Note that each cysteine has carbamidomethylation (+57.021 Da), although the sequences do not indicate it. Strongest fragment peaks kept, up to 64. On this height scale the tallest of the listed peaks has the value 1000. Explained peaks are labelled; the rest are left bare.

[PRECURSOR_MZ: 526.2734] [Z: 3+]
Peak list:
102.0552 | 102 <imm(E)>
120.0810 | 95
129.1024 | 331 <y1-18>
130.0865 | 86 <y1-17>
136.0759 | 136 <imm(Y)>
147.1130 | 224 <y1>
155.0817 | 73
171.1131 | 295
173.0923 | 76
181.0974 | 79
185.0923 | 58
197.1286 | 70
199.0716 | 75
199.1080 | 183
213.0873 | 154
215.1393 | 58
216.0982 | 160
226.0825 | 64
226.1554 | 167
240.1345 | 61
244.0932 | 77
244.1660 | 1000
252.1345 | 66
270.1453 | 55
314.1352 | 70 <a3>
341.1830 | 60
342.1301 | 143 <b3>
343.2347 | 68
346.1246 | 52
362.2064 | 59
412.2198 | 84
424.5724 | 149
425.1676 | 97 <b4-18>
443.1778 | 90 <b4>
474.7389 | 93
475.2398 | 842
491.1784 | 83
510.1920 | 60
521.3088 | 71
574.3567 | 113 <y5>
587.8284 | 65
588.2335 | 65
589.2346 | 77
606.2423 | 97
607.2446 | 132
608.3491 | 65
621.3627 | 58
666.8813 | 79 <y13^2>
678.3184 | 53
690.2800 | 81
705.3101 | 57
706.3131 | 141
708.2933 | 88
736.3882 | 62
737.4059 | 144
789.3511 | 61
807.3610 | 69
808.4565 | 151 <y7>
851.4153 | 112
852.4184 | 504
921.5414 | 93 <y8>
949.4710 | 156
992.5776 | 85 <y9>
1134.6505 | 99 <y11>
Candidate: N[Deamidated]EPTAAALAYGIEKK [more likely than not]; alternatively NEPTAAALAYGIEKK picked at isotope +1 [less likely]
Deamidation and a 13C precursor both add about 1 Da.

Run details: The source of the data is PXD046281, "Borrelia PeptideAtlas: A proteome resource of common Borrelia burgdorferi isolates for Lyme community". Sample species: Borreliella burgdorferi. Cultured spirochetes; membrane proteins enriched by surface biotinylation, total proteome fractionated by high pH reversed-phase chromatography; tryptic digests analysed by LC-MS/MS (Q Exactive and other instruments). Sample conditions: run type: fraction series; strain: B31-5A4; extract: total proteome, high pH reversed-phase fractionation; fraction: fraction 6.